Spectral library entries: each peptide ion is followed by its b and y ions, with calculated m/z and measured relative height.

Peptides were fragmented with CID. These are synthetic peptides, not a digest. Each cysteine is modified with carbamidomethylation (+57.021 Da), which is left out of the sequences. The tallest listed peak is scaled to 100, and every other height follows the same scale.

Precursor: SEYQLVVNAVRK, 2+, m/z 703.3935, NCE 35
pic 217.082 intensité 5 (b2)
pic 303.214 intensité 9 (y2)
pic 380.145 intensité 9 (b3)
pic 393.253 intensité 1 (y7 2+)
pic 402.282 intensité 6 (y3)
pic 449.795 intensité 2 (y8 2+)
pic 473.319 intensité 14 (y4)
pic 508.204 intensité 10 (b4)
pic 513.825 intensité 10 (y9 2+)
pic 587.362 intensité 56 (y5)
pic 595.356 intensité 71 (y10 2+)
pic 621.288 intensité 23 (b5)
pic 630.341 intensité 3 (b11 2+)
pic 659.878 intensité 3 (y11 2+)
pic 686.431 intensité 100 (y6)
pic 720.356 intensité 11 (b6)
pic 785.499 intensité 92 (y7)
pic 819.425 intensité 7 (b7)
pic 898.583 intensité 60 (y8)
pic 933.468 intensité 1 (b8)
pic 1004.505 intensité 5 (b9)
pic 1026.642 intensité 16 (y9)
pic 1103.573 intensité 3 (b10)
pic 1189.705 intensité 7 (y10)
pic 1259.674 intensité 7 (b11)
pic 1318.748 intensité 1 (y11)

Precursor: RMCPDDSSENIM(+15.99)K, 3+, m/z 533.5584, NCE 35
pic 147.113 intensité 1 (y1)
pic 147.578 intensité 1 (y2 2+)
pic 204.120 intensité 1 (y3 2+)
pic 224.593 intensité 1 (b3 2+)
pic 261.141 intensité 1 (y4 2+)
pic 273.120 intensité 1 (b4 2+)
pic 288.149 intensité 6 (b2)
pic 294.148 intensité 15 (y2)
pic 325.663 intensité 4 (y5 2+)
pic 330.633 intensité 6 (b5 2+)
pic 369.179 intensité 18 (y6 2+)
pic 388.147 intensité 11 (b6 2+)
pic 407.232 intensité 8 (y3)
pic 412.695 intensité 20 (y7 2+)
pic 431.663 intensité 48 (b7 2+)
pic 448.180 intensité 40 (b3)
pic 470.208 intensité 12 (y8 2+)
pic 475.179 intensité 16 (b8 2+)
pic 527.721 intensité 5 (y9 2+)
pic 539.700 intensité 2 (b9 2+)
pic 545.232 intensité 1 (b4)
pic 576.248 intensité 13 (y10 2+)
pic 596.721 intensité 11 (b10 2+)
pic 650.318 intensité 39 (y5)
pic 653.264 intensité 26 (b11 2+)
pic 656.263 intensité 3 (y11 2+)
pic 660.259 intensité 12 (b5)
pic 721.783 intensité 2 (y12 2+)
pic 726.781 intensité 100 (b12 2+)
pic 737.350 intensité 32 (y6)
pic 775.286 intensité 16 (b6)
pic 824.382 intensité 11 (y7)
pic 862.318 intensité 10 (b7)
pic 939.409 intensité 6 (y8)
pic 949.350 intensité 2 (b8)
pic 1054.436 intensité 1 (y9)
pic 1078.393 intensité 1 (b9)
pic 1192.436 intensité 1 (b10)

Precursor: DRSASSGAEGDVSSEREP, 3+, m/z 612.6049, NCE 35
pic 201.111 intensité 1 (y3 2+)
pic 245.113 intensité 1 (y2)
pic 259.122 intensité 1 (b5 2+)
pic 272.135 intensité 1 (b2)
pic 309.148 intensité 1 (y5 2+)
pic 331.149 intensité 1 (b7 2+)
pic 352.664 intensité 1 (y6 2+)
pic 359.167 intensité 1 (b3)
pic 366.667 intensité 1 (b8 2+)
pic 401.214 intensité 5 (y3)
pic 402.198 intensité 2 (y7 2+)
pic 430.204 intensité 1 (b4)
pic 431.188 intensité 3 (b9 2+)
pic 459.699 intensité 2 (b10 2+)
pic 459.712 intensité 2 (y8 2+)
pic 488.223 intensité 2 (y9 2+)
pic 517.213 intensité 6 (b11 2+)
pic 517.237 intensité 6 (b5)
pic 530.257 intensité 6 (y4)
pic 552.744 intensité 5 (y10 2+)
pic 566.747 intensité 18 (b12 2+)
pic 588.262 intensité 1 (y11 2+)
pic 604.269 intensité 2 (b6)
pic 617.289 intensité 1 (y5)
pic 653.779 intensité 4 (b14 2+)
pic 660.289 intensité 1 (y13 2+)
pic 661.290 intensité 1 (b7)
pic 703.805 intensité 1 (y14 2+)
pic 704.321 intensité 19 (y6)
pic 718.300 intensité 6 (b15 2+)
pic 732.327 intensité 2 (b8)
pic 782.840 intensité 1 (y16 2+)
pic 796.351 intensité 29 (b16 2+)
pic 803.389 intensité 2 (y7)
pic 860.872 intensité 100 (b17 2+)
pic 860.890 intensité 100 (y17 2+)
pic 861.370 intensité 100 (b9)
pic 918.391 intensité 1 (b10)
pic 918.416 intensité 1 (y8)
pic 975.438 intensité 1 (y9)
pic 1033.418 intensité 3 (b11)
pic 1104.480 intensité 1 (y10)
pic 1132.487 intensité 1 (b12)
pic 1435.593 intensité 1 (b15)

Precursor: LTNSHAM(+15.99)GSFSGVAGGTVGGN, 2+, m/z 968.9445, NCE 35
pic 329.182 intensité 2 (b3)
pic 346.172 intensité 8 (y4)
pic 416.214 intensité 1 (b4)
pic 447.220 intensité 5 (y5)
pic 504.241 intensité 5 (y6)
pic 531.737 intensité 1 (b10 2+)
pic 553.273 intensité 3 (b5)
pic 561.263 intensité 29 (y7)
pic 624.310 intensité 4 (b6)
pic 632.300 intensité 58 (y8)
pic 653.298 intensité 2 (b13 2+)
pic 688.817 intensité 3 (b14 2+)
pic 717.328 intensité 3 (b15 2+)
pic 731.368 intensité 7 (y9)
pic 745.838 intensité 4 (b16 2+)
pic 761.341 intensité 1 (y17 2+)
pic 771.345 intensité 26 (b7)
pic 788.390 intensité 21 (y10)
pic 796.362 intensité 12 (b17 2+)
pic 804.857 intensité 11 (y18 2+)
pic 828.367 intensité 52 (b8)
pic 845.896 intensité 44 (b18 2+)
pic 861.879 intensité 17 (y19 2+)
pic 874.407 intensité 26 (b19 2+)
pic 875.422 intensité 27 (y11)
pic 902.918 intensité 40 (b20 2+)
pic 912.402 intensité 4 (y20 2+)
pic 915.399 intensité 24 (b9)
pic 1022.490 intensité 11 (y12)
pic 1062.467 intensité 25 (b10)
pic 1109.522 intensité 4 (y13)
pic 1149.499 intensité 22 (b11)
pic 1166.544 intensité 14 (y14)
pic 1206.521 intensité 7 (b12)
pic 1305.589 intensité 100 (b13)
pic 1313.579 intensité 6 (y15)
pic 1376.626 intensité 77 (b14)
pic 1384.616 intensité 3 (y16)
pic 1433.648 intensité 18 (b15)
pic 1490.669 intensité 9 (b16)
pic 1521.675 intensité 1 (y17)
pic 1591.717 intensité 15 (b17)
pic 1608.707 intensité 2 (y18)
pic 1690.785 intensité 4 (b18)
pic 1722.750 intensité 1 (y19)

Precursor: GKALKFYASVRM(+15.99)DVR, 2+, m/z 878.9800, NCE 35
pic 257.161 intensité 2 (b3)
pic 274.187 intensité 45 (y2)
pic 370.245 intensité 1 (b4)
pic 389.214 intensité 1 (y3)
pic 440.258 intensité 1 (b8 2+)
pic 483.774 intensité 1 (b9 2+)
pic 498.340 intensité 2 (b5)
pic 536.250 intensité 1 (y4)
pic 556.779 intensité 1 (y9 2+)
pic 611.359 intensité 1 (b11 2+)
pic 645.408 intensité 1 (b6)
pic 692.351 intensité 1 (y5)
pic 694.361 intensité 1 (y11 2+)
pic 742.390 intensité 2 (b13 2+)
pic 750.903 intensité 2 (y12 2+)
pic 786.422 intensité 3 (y13 2+)
pic 791.419 intensité 1 (y6)
pic 791.924 intensité 2 (b14 2+)
pic 808.472 intensité 4 (b7)
pic 850.469 intensité 5 (y14 2+)
pic 949.488 intensité 1 (y8)
pic 966.541 intensité 1 (b9)
pic 1065.609 intensité 1 (b10)
pic 1112.552 intensité 1 (y9)
pic 1221.710 intensité 3 (b11)
pic 1259.620 intensité 1 (y10)
pic 1368.746 intensité 1 (b12)
pic 1387.715 intensité 1 (y11)
pic 1483.773 intensité 100 (b13)
pic 1582.841 intensité 4 (b14)

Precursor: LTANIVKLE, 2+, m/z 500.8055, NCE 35
pic 148.060 intensité 6 (y1)
pic 215.139 intensité 18 (b2)
pic 244.658 intensité 1 (y4 2+)
pic 261.145 intensité 21 (y2)
pic 286.176 intensité 1 (b3)
pic 301.200 intensité 1 (y5 2+)
pic 358.221 intensité 1 (y6 2+)
pic 370.737 intensité 2 (b7 2+)
pic 389.239 intensité 40 (y3)
pic 393.740 intensité 8 (y7 2+)
pic 400.219 intensité 13 (b4)
pic 427.279 intensité 5 (b8 2+)
pic 444.263 intensité 3 (y8 2+)
pic 488.308 intensité 100 (y4)
pic 513.303 intensité 26 (b5)
pic 601.392 intensité 20 (y5)
pic 612.372 intensité 21 (b6)
pic 715.435 intensité 29 (y6)
pic 740.466 intensité 19 (b7)
pic 786.472 intensité 67 (y7)
pic 853.551 intensité 28 (b8)
pic 887.520 intensité 8 (y8)